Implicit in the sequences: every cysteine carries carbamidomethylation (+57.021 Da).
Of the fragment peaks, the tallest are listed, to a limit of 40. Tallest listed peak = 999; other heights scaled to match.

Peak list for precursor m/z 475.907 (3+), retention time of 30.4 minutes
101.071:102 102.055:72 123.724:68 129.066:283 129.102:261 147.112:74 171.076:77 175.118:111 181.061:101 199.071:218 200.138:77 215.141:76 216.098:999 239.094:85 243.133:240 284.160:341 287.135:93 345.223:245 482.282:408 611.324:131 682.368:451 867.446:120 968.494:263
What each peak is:
175.12	y1 +R
345.22	y3 +GL
482.28	y4 +H
611.32	y5 +E
682.37	y6 +A
867.45	y8 +GQ
968.49	y9 +T
216.10	b2 +TN
199.07	b2-NH3
215.14	int(IE-CO)
243.13	int(IE)
287.14	int(TGQ)
101.07	immonium Q
102.06	immonium E
Suggested sequence: TNIETGQAEHGLR
Conf.: 0.99
Formula: C58H96N20O22
Share of listed intensity explained: 72%
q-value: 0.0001
Order taken from the database: T1-N2, I3-E4, G6-Q7, G11-L12

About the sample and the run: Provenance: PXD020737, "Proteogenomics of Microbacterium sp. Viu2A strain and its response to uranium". This one is from Microbacterium sp. Experimental condition: strain: Viu2A. Digestion was done with trypsin. Tandem mass spectra were obtained on Q Exactive HF.